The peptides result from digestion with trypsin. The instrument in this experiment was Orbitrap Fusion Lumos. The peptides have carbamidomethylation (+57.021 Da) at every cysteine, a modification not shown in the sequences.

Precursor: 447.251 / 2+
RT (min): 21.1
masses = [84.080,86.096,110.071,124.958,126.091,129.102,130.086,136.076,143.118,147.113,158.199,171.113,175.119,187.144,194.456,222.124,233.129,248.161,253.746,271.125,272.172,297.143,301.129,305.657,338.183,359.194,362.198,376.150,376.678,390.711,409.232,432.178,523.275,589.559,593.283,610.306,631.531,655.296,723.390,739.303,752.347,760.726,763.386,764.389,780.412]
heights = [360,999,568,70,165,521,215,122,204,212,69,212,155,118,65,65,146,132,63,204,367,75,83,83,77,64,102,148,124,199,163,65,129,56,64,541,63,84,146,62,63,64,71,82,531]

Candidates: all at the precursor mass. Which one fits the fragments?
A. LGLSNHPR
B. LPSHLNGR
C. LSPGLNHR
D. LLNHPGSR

A, LGLSNHPR.

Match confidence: confident, 99%
Explained peaks: 86.096 = L/I immonium | 110.071 = H immonium | 143.118 = a2 | 171.113 = b2 | 175.119 = y1 | 272.172 = y2 | 297.143 = y5-NH3²⁺ | 305.657 = y5²⁺ | 362.198 = y6²⁺ | 390.711 = y7²⁺ | 409.232 = y3 | 523.275 = y4 | 593.283 = y5-NH3 | 610.306 = y5 | 723.390 = y6 | 763.386 = y7-NH3 | 780.412 = y7